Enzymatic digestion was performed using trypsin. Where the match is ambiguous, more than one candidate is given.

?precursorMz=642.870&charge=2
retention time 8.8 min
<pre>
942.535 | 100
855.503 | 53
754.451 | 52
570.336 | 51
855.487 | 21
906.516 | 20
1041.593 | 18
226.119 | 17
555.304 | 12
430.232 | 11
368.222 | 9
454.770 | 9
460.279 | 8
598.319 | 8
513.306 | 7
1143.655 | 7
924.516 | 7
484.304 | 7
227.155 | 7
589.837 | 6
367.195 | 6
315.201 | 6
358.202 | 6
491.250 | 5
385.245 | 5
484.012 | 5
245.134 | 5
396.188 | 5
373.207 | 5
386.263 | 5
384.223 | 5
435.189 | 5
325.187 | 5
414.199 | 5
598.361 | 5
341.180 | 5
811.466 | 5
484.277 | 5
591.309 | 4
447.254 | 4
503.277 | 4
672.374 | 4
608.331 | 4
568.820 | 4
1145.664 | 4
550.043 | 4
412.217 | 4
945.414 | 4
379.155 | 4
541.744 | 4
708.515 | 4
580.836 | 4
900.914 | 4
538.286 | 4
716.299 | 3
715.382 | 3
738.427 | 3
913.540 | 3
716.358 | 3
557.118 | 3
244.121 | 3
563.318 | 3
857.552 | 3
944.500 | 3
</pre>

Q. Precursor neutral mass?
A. 1283.725 Da, which is the difference m/z − 1.00728 multiplied by 2.

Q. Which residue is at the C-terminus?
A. Arginine (R)

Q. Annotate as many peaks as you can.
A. 226.119 b3-H2O, 325.187 b4-H2O, 368.222 y3-NH3, 373.207 int(STLA), 412.217 b5-H2O, 430.232 b5, 513.306 y4, 563.318 y11-NH3^2+, 570.336 y5, 754.451 y7, 855.503 y8, 924.516 y9-H2O, 942.535 y9, 1041.593 y10

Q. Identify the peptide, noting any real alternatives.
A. AATVSTLAGQPLR (confidence 0.99)

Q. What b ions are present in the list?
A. b5.